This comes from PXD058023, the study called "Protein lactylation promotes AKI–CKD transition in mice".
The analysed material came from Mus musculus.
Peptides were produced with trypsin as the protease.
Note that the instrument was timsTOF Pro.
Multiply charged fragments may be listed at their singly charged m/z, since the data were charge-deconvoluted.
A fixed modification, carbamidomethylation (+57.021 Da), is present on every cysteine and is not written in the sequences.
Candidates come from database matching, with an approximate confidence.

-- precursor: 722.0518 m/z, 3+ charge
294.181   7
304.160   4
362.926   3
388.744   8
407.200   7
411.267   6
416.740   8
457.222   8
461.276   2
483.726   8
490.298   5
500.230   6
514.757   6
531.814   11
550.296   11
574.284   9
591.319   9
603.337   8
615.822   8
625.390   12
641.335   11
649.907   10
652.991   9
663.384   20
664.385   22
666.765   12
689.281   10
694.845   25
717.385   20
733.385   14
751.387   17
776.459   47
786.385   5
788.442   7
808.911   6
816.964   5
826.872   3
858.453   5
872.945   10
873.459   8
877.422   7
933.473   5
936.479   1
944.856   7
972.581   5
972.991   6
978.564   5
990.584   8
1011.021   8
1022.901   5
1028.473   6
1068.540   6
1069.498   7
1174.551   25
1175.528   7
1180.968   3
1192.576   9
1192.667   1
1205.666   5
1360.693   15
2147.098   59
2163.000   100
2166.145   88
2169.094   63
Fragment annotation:
294.181	y2 +FK
550.296	y5 +QAG
663.384	y6 +L
776.459	y7 +I
388.744	y7^2+
990.584	y8 +K[hydroxyisobutyryl]
457.222	b7^2+
1174.551	b9 +NF
694.845	b10^2+ +K[hydroxyisobutyryl]
751.387	b11^2+ +I
Ranked matches:
* LEHEYIQNFK[hydroxyisobutyryl]ILQAGFK - 40%
Precursor neutral mass: 2163.134 Da